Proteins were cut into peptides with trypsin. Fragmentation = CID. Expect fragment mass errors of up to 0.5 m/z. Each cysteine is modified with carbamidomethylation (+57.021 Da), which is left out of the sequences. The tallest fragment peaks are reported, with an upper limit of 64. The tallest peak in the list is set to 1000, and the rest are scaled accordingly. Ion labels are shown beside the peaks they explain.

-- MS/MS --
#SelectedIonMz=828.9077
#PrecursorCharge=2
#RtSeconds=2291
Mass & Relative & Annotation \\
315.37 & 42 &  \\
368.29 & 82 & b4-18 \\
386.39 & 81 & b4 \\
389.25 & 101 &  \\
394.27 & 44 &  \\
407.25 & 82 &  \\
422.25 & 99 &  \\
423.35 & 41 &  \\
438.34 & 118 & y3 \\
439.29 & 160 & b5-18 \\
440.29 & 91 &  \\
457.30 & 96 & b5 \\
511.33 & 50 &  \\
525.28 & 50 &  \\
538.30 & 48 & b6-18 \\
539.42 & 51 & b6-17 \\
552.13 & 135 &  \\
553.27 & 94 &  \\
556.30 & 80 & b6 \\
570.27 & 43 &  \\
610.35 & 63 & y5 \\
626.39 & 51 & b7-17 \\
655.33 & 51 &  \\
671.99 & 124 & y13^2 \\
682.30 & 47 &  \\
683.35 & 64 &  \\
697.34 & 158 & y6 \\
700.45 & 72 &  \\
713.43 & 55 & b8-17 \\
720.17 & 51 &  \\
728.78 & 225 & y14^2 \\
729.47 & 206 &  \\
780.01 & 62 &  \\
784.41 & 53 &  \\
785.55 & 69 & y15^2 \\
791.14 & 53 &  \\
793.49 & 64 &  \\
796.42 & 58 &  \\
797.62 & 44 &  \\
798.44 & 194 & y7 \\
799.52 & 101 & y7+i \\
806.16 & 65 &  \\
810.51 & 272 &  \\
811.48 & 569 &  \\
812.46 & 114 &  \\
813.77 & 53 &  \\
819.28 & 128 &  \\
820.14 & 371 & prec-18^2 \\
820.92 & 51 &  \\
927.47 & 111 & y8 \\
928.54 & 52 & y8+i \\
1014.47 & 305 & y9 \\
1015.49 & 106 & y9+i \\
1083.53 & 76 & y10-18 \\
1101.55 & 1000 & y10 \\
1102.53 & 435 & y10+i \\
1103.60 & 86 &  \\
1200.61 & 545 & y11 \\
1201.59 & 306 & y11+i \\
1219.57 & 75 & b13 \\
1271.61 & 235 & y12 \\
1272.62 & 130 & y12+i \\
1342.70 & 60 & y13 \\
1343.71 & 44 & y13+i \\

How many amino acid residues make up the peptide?
The peptide has 16 residues.

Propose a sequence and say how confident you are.
SLNAAVSSETSGDYKK
How sure: very high
Not ruled out: nothing close

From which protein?
Annexin (A0A8W8MRX7), residues 582 to 597 (shared; other genes: 2).

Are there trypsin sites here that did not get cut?
Missed cleavage count: 1; located after K15.